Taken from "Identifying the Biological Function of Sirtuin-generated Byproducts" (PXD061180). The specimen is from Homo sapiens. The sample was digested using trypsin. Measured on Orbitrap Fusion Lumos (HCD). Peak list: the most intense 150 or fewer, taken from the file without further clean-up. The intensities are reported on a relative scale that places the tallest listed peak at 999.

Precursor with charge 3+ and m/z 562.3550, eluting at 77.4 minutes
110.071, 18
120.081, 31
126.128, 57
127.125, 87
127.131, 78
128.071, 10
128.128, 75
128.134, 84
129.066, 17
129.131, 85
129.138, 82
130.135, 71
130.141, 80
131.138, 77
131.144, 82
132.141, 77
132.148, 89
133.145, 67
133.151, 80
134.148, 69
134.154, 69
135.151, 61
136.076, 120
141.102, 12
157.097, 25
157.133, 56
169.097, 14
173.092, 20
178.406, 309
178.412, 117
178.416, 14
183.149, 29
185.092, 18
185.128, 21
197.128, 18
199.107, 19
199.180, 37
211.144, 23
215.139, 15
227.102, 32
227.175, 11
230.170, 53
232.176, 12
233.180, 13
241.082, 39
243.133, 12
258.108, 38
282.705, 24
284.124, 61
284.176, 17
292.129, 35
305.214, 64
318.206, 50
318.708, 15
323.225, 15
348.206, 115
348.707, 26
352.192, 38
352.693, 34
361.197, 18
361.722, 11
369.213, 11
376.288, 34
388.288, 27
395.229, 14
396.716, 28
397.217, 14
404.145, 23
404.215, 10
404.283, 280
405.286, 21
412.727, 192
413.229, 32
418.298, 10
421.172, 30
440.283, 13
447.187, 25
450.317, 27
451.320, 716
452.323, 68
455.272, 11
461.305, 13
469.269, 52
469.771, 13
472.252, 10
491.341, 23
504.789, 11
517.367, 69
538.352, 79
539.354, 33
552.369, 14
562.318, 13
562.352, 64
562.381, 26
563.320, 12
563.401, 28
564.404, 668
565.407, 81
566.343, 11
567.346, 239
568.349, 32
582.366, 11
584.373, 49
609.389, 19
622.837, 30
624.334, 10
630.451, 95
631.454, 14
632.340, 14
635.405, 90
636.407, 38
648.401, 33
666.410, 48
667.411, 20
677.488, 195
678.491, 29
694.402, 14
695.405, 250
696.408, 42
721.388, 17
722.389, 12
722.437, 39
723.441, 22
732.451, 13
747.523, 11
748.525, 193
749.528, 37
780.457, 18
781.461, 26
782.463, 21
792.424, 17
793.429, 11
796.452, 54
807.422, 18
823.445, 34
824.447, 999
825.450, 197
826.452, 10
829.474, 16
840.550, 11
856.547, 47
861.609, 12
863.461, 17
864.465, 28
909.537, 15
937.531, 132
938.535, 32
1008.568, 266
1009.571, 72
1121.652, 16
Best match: (+304.21)-VYQEIAILK(+304.21)
Assignment confidence: very high
PTMs: a TMTpro tag on the N-terminus and a TMTpro tag on K9
Explained intensity: 69%
Observed mass: 1684.043 Da
Order not shown by the fragments: none
Matched peaks: b4 (824.447); y1 (451.320); y2 (564.404); b1 (404.283); b6 (1008.568); b3 (695.405); b2 (567.346); b4 iso1 (825.450); y3 (677.488); y4 (748.525); b5 (937.531); Y immonium (136.076); tag reporter (132.148); tag reporter (127.125); tag reporter (129.131); tag reporter (128.134); tag reporter (129.138); tag reporter (131.144); y2 iso1 (565.407); tag reporter (130.141); tag reporter (133.151); tag reporter (127.131); tag reporter (132.141); tag reporter (131.138); tag reporter (128.128); b6 iso1 (1009.571); tag reporter (130.135); tag reporter (134.154); tag reporter (134.148); y1 iso1 (452.323); tag reporter (133.145); cleaved tag (305.214); prec+++ (562.352); tag reporter (135.151); tag reporter (126.128); internal IA-CO (157.133); a4 (796.452); b3 iso1 (696.408); internal QE (258.108); y4 iso1 (749.528); internal IL-CO (199.180); internal YQ (292.129); a1 (376.288); b2 iso1 (568.349); b5 iso1 (938.535); internal YQE (421.172); y3 iso1 (678.491); y2++ (282.705); internal IA (185.128); b1 iso1 (405.286); b4-NH3 (807.422); b7 (1121.652); a5 (909.537); internal EI-CO (215.139); y5 (861.609); internal EI (243.133); internal IL (227.175); b4 iso2 (826.452)